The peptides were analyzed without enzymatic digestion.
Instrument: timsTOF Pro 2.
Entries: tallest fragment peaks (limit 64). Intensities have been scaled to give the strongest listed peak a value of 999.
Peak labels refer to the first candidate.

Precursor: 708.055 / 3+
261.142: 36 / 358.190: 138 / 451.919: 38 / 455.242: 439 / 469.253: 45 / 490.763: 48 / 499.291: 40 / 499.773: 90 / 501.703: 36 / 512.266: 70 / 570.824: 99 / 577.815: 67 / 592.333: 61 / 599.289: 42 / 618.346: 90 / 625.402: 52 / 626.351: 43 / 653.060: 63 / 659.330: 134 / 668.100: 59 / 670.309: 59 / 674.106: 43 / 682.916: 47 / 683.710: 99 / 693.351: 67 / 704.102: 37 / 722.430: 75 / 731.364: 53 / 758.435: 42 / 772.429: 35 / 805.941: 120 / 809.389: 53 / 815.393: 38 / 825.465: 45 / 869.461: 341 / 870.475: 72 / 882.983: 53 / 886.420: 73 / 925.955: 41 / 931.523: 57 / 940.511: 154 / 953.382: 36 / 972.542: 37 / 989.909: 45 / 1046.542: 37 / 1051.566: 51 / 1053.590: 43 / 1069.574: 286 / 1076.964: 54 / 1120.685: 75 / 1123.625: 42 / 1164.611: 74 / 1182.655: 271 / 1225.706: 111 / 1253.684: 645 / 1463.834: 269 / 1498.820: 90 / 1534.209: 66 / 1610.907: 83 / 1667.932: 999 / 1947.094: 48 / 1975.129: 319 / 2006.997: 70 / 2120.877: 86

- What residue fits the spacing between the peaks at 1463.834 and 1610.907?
  Gap of 147.073 observed, consistent with residue mass 147.068 for phenylalanine (F).

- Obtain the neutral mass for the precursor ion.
  2121.143 Da, the result of (m/z minus 1.00728) times 3.

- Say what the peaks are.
  * 261.14 = y2+
* 358.19 = y3+
* 455.24 = y4+
* 512.27 = y5+
* 659.33 = y6+
* 772.43 = y7+
* 869.46 = y8+
* 940.51 = y9+
* 1053.59 = y10+
* 499.77 = b9++
* 1069.57 = b10+
* 1182.66 = b11+
* 1253.68 = b12+
* 1463.83 = b14+
* 1610.91 = b15+
* 805.94 = b15++
* 1667.93 = b16+
* 882.98 = b17++
* 931.52 = b18++
* 1975.13 = b19+
* 490.76 = b9-H2O++
* 1051.57 = b10-H2O+
* 1164.61 = b11-H2O+
* 618.35 = b12-H2O++
* 825.47 = b16-H2O++
* 1225.71 = a12+
* 1947.09 = a19+
* 870.48 = y8+ 13C

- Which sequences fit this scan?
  {"SKKPLDDTLALAPLFGPPLE": "very strong"}